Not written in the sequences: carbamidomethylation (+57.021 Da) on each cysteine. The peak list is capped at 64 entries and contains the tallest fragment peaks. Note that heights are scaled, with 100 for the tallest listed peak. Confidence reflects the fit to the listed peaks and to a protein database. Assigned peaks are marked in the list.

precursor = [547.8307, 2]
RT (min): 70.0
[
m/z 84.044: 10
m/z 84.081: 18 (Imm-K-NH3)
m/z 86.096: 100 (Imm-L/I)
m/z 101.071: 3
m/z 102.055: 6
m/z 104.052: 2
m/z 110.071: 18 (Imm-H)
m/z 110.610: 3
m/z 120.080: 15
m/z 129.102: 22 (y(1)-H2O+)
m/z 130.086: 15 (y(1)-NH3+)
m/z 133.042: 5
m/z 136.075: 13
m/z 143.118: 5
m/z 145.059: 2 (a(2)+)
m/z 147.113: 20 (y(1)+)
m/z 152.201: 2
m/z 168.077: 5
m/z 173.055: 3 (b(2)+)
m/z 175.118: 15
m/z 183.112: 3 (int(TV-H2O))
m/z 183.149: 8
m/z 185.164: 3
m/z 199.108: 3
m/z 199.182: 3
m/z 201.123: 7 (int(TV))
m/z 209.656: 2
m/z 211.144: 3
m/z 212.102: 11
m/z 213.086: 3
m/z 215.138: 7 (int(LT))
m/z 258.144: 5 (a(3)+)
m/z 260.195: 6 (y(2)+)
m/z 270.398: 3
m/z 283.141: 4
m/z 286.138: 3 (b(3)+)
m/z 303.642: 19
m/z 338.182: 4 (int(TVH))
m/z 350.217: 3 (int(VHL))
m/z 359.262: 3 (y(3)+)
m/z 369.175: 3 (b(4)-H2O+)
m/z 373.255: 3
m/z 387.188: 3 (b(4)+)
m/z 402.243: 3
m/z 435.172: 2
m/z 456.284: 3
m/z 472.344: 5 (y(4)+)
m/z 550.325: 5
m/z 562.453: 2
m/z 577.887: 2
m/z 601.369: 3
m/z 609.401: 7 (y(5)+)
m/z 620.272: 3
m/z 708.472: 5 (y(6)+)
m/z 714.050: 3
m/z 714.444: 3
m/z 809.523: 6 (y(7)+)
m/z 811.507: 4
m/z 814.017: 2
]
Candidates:
#1 DGLTVHLVIK: very strong, 99%
Modified residues: none | Precursor mass error: -2.5 ppm | Explained intensity: 59% | Bond coverage: 8 of 9 | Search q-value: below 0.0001 | Neutral mass: 1093.647 Da

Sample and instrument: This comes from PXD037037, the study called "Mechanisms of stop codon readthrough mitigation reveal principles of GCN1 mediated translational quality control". The study covers Caenorhabditis elegans and Homo sapiens. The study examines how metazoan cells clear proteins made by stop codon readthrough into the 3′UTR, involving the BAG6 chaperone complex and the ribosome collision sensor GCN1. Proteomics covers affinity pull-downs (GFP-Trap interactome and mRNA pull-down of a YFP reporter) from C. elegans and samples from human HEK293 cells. Digested with trypsin. Instrument = Q Exactive HF; fragmentation = HCD.